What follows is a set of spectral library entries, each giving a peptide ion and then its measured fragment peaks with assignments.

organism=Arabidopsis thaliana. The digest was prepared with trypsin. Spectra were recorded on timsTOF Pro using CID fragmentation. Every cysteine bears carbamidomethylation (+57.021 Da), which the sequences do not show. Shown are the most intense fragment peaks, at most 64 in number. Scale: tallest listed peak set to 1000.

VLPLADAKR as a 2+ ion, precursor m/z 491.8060
211.1443=17
237.1264=10
281.2244=12
282.1867=23 = internal-PLA
286.1882=13 = y2-17
287.2031=16
297.1787=12
310.2172=17 = b3
355.2242=15
357.2268=21 = y3-17
357.2368=24
371.1989=19 = internal-LADA
374.2542=112 = y3
375.2479=18
376.7253=15 = y7-18^2+
386.5212=13
397.2152=22 = internal-PLAD
433.2728=12 = y8-18^2+
441.2001=16
442.2721=13
442.2866=29
468.2456=12
472.2519=33
489.2821=114 = y4
541.3564=12
542.3589=12
543.3031=24
560.3232=581 = y5
560.3522=16
560.3748=10
561.3466=25
596.3434=26
596.3743=14
645.4034=15
657.3785=10
673.4089=481 = y6
673.4365=18
673.4571=19
674.6621=13
709.4462=17
709.4592=35
752.4465=109 = y7-18
753.4788=19
753.5005=11
770.4630=1000 = y7
770.5130=21
770.6131=13
771.3788=10
801.4766=11
Certainty: near certain, 99%

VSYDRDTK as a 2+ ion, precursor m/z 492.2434
226.1649=40
248.1645=42 = y2
248.1745=54
305.0837=31
327.1754=39
328.1246=54
391.6771=56
399.2065=37
405.7219=31
427.2448=28
435.2065=34 = internal-YDR
442.7138=372 = y7^2+
442.7802=34
443.2310=61
469.8112=33
470.2901=40
470.3073=36
474.7248=55
490.2239=40
506.2221=42
519.2998=318 = y4
522.2484=31
550.2322=149 = internal-YDRD
566.3524=34
572.2286=30
574.3100=66
577.2950=33
589.3024=53
595.2457=34
620.2352=29
634.3281=207 = y5
636.3235=82
637.2647=207
647.3668=32
664.3486=129
664.5641=47
666.4087=38
669.2921=104
718.3120=95
736.3345=731 = b6
736.3583=86
736.3839=29
738.3122=135
739.3707=31
743.3768=32
751.4521=31
778.3672=37
779.3776=245 = y6-18
780.3560=164 = y6-17
791.3569=110
796.4203=144
797.2001=36
797.3666=36
797.3875=499 = y6
837.4181=80
838.3683=39
850.4221=58
866.4193=30 = y7-18
867.4033=131 = y7-17
884.4232=1000 = y7
884.4920=56
885.4073=159
983.4883=528 = precursor
985.5779=147
Certainty: very likely, 95%